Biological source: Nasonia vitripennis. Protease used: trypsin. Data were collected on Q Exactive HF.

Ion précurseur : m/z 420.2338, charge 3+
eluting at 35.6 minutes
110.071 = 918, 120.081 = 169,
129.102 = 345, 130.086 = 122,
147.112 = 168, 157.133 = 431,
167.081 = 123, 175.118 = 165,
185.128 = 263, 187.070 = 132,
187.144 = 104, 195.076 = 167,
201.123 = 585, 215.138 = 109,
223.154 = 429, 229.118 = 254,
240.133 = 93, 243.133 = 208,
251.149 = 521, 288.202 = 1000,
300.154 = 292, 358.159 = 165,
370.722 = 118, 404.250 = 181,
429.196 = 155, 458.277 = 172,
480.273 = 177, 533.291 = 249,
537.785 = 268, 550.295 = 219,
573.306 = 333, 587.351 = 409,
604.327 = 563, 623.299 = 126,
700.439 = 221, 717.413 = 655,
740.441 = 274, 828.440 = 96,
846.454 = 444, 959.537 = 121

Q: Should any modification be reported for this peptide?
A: Modifications to report: none.

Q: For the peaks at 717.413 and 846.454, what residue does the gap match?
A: A difference of 129.041 is observed; it matches glutamate (E), residue mass 129.043.

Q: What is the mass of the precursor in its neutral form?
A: Applying (m/z − 1.00728) × 3 yields 1257.680 Da.

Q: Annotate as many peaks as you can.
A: [(147.11, "y1 +K"), (404.25, "y3 +KE"), (533.29, "y4 +E"), (604.33, "y5 +A"), (717.41, "y6 +L"), (846.45, "y7 +E"), (959.54, "y8 +L"), (480.27, "y8^2+"), (537.79, "y9^2+ +D"), (573.31, "y10^2+ +A"), (185.13, "b2 +IA"), (300.15, "b3 +D"), (129.10, "y1-H2O"), (130.09, "y1-NH3"), (828.44, "y7-H2O"), (157.13, "a2"), (358.16, "int(DLE)"), (429.20, "int(ADLE)")]

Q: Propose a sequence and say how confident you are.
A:
1. IADLELAEKEK	99%

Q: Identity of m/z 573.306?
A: Peak at m/z 573.306, assigned y10^2+: the last 10 residues (ADLELAEKEK), charge 2+.

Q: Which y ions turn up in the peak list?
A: y1, y3, y4, y5, y6, y7, y8, y9 and y10.

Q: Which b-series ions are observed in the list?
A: b2 and b3.